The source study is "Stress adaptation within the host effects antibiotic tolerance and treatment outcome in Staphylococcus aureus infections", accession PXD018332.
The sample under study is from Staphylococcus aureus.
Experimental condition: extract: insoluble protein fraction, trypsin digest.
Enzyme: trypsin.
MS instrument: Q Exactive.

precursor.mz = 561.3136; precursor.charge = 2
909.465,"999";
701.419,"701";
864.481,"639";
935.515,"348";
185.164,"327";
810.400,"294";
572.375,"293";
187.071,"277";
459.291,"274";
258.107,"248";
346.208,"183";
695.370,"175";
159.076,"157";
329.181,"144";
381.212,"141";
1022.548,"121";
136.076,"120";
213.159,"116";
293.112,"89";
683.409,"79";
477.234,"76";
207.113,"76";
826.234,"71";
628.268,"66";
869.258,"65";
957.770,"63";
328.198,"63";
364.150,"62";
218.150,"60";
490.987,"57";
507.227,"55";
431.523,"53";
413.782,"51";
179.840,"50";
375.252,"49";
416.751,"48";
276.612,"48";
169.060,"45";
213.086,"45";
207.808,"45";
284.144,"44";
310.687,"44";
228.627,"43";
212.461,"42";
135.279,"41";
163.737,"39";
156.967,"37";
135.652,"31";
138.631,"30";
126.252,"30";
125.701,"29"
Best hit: VIVDNTVSFK (prob. 99%)
Elemental formula: C51H84N12O16; Monoisotopic mass: 1120.6128 Da; Precursor error: -0.2 ppm; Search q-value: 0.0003; From protein: Imidazolonepropionase (hutI, A0A7U4CI22); Taxon: Staphylococcus aureus; Precursor neutral mass: 1120.613 Da
Peak labels:
185.16  a2
213.16  b2
381.21  y3
695.37  y6
810.40  y7
909.47  y8
1022.55  y9
Likely also present: DAAYEIIQAK/2 at m/z 561.30, with b2 187.07, y2 218.15, b3 258.11, y3 346.21, y4 459.29, y5 572.38, y6 701.42, y7 864.48, y8 935.52